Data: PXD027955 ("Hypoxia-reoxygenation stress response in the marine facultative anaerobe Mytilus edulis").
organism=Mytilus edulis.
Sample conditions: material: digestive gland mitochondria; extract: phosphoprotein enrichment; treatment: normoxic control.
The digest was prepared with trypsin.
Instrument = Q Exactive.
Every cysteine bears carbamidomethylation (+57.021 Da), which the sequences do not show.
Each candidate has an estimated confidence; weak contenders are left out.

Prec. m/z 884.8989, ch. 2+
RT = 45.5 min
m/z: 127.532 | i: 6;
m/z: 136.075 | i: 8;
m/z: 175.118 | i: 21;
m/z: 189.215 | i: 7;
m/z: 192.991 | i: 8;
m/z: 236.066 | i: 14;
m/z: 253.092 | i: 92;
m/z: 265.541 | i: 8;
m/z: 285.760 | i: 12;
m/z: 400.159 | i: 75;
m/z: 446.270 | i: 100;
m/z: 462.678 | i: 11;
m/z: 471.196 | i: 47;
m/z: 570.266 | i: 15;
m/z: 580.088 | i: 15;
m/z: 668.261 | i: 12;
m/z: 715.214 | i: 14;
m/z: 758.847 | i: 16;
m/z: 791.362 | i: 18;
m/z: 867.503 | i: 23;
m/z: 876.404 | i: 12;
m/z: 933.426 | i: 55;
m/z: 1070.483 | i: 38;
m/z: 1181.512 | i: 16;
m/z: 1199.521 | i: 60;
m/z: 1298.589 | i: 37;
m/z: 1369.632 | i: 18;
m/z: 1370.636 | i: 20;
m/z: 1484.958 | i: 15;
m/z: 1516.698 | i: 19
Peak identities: y1 = 175.118, b2 = 253.092, b3 = 400.159, y4 = 446.270, b4 = 471.196, b5 = 570.266, y14++ = 758.847, y8 = 876.404, y9 = 933.426, y10 = 1070.483, y11-H2O = 1181.512, y11 = 1199.521, y12 = 1298.589, y13 = 1369.632, y13 M+1 = 1370.636, y14 = 1516.698
Peptide matches:
1. DHFAVEHGEGEDGTIR | firm, 99%
PTMs: none
Error: +1.1 ppm
Matched intensity: 79%
Protein: B box-type domain-containing protein (MEDL_58965, A0A8S3UWK2)
Precursor neutral mass: 1767.783 Da
Stretches of unproven order: D1-H2, E9-D12, G13-I15